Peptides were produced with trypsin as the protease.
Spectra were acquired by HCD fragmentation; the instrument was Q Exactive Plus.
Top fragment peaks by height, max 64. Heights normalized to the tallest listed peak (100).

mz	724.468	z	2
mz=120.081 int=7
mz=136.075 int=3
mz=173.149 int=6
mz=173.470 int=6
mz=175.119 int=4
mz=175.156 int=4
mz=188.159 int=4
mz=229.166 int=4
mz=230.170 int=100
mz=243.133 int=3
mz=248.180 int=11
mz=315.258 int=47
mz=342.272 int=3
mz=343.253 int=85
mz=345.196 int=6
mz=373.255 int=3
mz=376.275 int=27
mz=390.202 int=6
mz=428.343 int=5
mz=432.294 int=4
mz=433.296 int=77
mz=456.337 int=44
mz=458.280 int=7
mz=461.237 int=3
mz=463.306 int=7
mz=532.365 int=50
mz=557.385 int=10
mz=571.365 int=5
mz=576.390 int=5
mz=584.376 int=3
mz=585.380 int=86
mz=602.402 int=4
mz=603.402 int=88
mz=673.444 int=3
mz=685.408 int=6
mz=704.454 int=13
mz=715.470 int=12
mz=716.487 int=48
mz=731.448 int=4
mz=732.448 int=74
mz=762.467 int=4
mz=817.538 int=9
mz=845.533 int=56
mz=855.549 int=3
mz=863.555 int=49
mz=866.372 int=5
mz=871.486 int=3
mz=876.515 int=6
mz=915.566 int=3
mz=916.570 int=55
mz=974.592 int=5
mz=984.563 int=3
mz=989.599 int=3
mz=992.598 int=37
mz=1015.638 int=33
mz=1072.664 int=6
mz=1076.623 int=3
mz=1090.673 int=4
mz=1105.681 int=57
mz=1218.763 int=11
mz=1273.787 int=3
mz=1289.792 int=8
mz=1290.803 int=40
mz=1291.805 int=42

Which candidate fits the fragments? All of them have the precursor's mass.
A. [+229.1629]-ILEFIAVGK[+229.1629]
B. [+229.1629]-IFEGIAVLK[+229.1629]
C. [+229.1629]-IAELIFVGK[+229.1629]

Select A ([+229.1629]-ILEFIAVGK[+229.1629]). Counting the matched b and y ions gives 16 for A, 4 for B and 8 for C.

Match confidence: 99%
Fragment annotation:
120.081 → F immonium
230.170 → intact tag
243.133 → int. LE
315.258 → a1
343.253 → b1
376.275 → y1
390.202 → int. LEF
428.343 → a2
433.296 → y2
456.337 → b2
461.237 → int. EFIA
532.365 → y3
557.385 → a3
585.380 → b3
603.402 → y4
704.454 → a4
716.487 → y5
732.448 → b4
817.538 → a5
845.533 → b5
863.555 → y6
916.570 → b6
974.592 → y7-H2O
992.598 → y7
1015.638 → b7
1072.664 → b8
1105.681 → y8